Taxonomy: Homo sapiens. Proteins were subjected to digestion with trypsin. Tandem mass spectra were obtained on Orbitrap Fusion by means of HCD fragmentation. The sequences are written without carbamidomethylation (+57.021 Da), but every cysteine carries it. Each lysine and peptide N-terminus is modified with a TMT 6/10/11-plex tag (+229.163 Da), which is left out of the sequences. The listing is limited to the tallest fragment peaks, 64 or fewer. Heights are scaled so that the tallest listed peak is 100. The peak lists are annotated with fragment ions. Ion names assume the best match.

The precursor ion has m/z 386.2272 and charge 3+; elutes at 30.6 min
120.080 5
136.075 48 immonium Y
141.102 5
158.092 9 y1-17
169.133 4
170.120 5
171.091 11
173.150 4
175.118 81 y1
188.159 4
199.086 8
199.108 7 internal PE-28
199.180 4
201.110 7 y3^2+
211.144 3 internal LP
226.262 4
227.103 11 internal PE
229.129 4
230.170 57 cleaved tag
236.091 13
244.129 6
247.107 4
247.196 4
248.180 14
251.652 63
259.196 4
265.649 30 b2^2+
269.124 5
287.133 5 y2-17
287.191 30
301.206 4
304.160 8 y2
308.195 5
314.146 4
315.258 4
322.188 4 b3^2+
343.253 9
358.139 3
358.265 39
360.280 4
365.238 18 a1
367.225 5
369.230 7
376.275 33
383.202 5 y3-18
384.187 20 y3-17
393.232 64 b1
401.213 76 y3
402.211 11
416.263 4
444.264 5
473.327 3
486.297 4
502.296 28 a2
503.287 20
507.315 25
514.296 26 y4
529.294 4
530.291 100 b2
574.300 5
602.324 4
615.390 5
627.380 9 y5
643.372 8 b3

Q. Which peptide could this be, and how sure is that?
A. YHLLPER
Confidence in the match: 0.99

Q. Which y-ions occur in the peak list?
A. y1, y2, y3, y4 and y5.